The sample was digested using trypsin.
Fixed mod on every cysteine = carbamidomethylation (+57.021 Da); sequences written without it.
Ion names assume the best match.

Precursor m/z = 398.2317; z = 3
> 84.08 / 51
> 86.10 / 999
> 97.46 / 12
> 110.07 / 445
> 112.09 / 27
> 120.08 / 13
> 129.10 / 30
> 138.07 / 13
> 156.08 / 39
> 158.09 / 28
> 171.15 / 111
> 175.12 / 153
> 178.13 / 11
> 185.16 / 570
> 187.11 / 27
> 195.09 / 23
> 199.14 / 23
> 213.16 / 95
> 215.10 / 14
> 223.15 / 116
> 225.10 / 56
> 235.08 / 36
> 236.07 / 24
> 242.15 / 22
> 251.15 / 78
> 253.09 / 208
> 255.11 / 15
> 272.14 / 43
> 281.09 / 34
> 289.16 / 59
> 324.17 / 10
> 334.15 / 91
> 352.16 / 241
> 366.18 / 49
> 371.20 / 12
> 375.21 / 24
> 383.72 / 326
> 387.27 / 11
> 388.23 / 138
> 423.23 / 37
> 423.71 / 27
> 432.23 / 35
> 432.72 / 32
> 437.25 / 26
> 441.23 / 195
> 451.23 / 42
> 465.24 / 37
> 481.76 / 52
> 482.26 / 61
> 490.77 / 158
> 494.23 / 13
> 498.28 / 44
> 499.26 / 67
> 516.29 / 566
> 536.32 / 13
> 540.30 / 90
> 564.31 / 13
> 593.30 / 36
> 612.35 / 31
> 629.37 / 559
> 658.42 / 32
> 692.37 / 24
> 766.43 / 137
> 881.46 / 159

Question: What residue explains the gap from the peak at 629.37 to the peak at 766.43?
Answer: Measured gap 137.06 versus residue mass 137.06: a match to histidine (H).

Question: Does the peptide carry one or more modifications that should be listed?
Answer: No reportable modification.

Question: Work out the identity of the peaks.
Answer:
86.10 → immonium L/I
110.07 → immonium H
112.09 → immonium R-NH3
158.09 → y1-NH3
171.15 → int(VV-CO)
175.12 → y1
185.16 → a2
187.11 → int(VD-CO)
199.14 → int(VV)
213.16 → b2
215.10 → int(VD)
223.15 → int(HI-CO)
225.10 → int(DH-CO)
242.15 → int(IQ)
251.15 → int(HI)
253.09 → int(DH)
272.14 → y2-NH3
289.16 → y2
352.16 → int(VDH)
366.18 → int(DHI)
371.20 → y3-NH3
375.21 → y6-NH3++
383.72 → y6++
388.23 → y3
432.23 → y7-H2O++
432.72 → y7-NH3++
441.23 → y7++
451.23 → int(VVDH)
465.24 → int(VDHI)
481.76 → y8-H2O++
490.77 → y8++
494.23 → int(DHIQ)
498.28 → y4-H2O
499.26 → y4-NH3
516.29 → y4
536.32 → a5
540.30 → y9++
564.31 → b5
612.35 → y5-NH3
629.37 → y5
766.43 → y6
881.46 → y7

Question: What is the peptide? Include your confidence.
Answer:
* LVVDHIQVNR - 0.99

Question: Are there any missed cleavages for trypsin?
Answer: No missed sites.

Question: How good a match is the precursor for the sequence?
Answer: Error +0.7 ppm vs. calculated m/z 398.2314.

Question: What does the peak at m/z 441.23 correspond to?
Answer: Ion: y7++. m/z: 441.23. Corresponds to the last 7 residues (DHIQVNR), charge 2+.

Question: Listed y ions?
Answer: y1, y2, y3, y4, y5, y6, y7, y8 and y9.